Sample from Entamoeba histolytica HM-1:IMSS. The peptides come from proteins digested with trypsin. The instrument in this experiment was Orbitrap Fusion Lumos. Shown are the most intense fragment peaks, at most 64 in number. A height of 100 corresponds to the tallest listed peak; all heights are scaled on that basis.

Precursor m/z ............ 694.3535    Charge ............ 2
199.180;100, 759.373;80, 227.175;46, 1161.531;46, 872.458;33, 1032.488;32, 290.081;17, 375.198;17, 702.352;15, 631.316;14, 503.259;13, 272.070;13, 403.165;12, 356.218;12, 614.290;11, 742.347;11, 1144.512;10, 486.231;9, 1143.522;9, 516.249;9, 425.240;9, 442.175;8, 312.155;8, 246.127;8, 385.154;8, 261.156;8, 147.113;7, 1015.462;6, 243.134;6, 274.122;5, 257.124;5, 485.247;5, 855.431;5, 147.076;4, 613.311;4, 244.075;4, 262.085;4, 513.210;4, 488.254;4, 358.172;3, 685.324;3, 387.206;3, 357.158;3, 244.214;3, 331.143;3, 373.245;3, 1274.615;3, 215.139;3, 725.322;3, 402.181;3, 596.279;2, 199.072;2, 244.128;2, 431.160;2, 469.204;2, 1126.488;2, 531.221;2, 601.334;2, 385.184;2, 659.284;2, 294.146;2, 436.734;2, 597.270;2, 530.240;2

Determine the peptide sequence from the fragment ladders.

The precursor has m/z 694.3535 and charge 2+, which gives a neutral mass of 1386.692 Da.

The y series is read from the C-terminus and starts from water plus a proton (19.018):
y1 147.113: +128.095 = K
y2 261.156: +114.043 = N
y3 375.198: +114.042 = N
y4 503.259: +128.061 = Q
y5 631.316: +128.057 = Q
y6 702.352: +71.036 = A
y7 759.373: +57.021 = G
y8 872.458: +113.085 = L/I
y9 1032.488: +160.030 = C(+57.02)
y10 1161.531: +129.043 = E
y11 1274.615: +113.084 = L/I
Going from the last y ion to the whole peptide (MH+): 113.08 = L/I

The b ladder begins at 1.007 (a proton) and is read from the N-terminus:
b2 227.175: +226.168 = maybe L/I + L/I
b3 356.218: +129.043 = E
b4 516.249: +160.031 = C(+57.02)

So the match is LIEC(cam)LGAQQNNK, and its mass works out to 1386.693 Da. These steps cannot tell L from I.

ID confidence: near certain, 99%
Fragment assignments: [(147.11, "y1+"), (261.16, "y2+"), (375.20, "y3+"), (503.26, "y4+"), (631.32, "y5+"), (702.35, "y6+"), (759.37, "y7+"), (872.46, "y8+"), (436.73, "y8++"), (1032.49, "y9+"), (1161.53, "y10+"), (1274.62, "y11+"), (227.18, "b2+"), (356.22, "b3+"), (516.25, "b4+"), (244.13, "y2-NH3+"), (358.17, "y3-NH3+"), (485.25, "y4-H2O+"), (486.23, "y4-NH3+"), (614.29, "y5-NH3+"), (685.32, "y6-NH3+"), (742.35, "y7-NH3+"), (855.43, "y8-NH3+"), (1015.46, "y9-NH3+"), (1143.52, "y10-H2O+"), (1144.51, "y10-NH3+"), (199.18, "a2+"), (488.25, "a4+"), (215.14, "int(IE-CO)"), (243.13, "int(IE)"), (246.13, "int(C(cam)L-CO)"), (257.12, "int(QQ)"), (262.09, "int(EC(cam)-CO)"), (272.07, "int(EC(cam)-H2O)"), (274.12, "int(C(cam)L)"), (290.08, "int(EC(cam))"), (331.14, "int(C(cam)LG)"), (385.15, "int(IEC(cam)-H2O)"), (385.18, "int(GAQQ)"), (402.18, "int(C(cam)LGA)"), (403.17, "int(IEC(cam))")]